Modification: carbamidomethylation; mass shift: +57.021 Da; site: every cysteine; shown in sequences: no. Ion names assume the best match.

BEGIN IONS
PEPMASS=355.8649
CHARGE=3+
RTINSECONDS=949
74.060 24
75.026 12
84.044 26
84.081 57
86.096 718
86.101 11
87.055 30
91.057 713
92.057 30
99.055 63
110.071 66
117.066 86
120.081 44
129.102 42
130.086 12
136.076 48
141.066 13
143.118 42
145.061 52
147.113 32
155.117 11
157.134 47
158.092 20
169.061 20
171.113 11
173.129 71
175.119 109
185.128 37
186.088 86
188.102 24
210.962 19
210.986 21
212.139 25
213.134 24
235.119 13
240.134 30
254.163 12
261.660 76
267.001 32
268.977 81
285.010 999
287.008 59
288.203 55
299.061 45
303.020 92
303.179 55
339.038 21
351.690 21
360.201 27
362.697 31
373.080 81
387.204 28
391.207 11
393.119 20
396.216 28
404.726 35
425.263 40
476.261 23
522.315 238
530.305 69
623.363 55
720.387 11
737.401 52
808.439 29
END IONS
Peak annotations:
immonium T 74.060
immonium L/I 86.096
immonium N 87.055
immonium H 110.071
a2 117.066
b2 145.061
y1-NH3 158.092
y1 175.119
y3²⁺ 213.134
b3-H2O 240.134
y4²⁺ 261.660
y2 288.203
y5-H2O²⁺ 303.179
y6-H2O²⁺ 360.201
y7-NH3²⁺ 396.216
y7²⁺ 404.726
y3 425.263
y4 522.315
y5 623.363
y6 737.401
y7 808.439
Likeliest peptide: GSLANTPHLR
Match confidence: confident, 99%
Alternatives: nothing close
Formula: C45H76N16O14
Error: +0.2 ppm
Matched intensity: 37%
Backbone bonds with an ion: 8 of 9
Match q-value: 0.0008
Protein match: Decorin (DCN, P07585)
Protein positions: 263-272
Neutral mass: 1064.573 Da
Peptide ends: one end was not made by the enzyme
Stretches of unproven order: G1-S2

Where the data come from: Organism(s): Homo sapiens. Sample conditions: material: aortic valve leaflet; extract: 4 M guanidine hydrochloride extract (core matrisome), deglycosylated. The proteins underwent trypsin digestion. Instrument and fragmentation method: Q Exactive HF, HCD.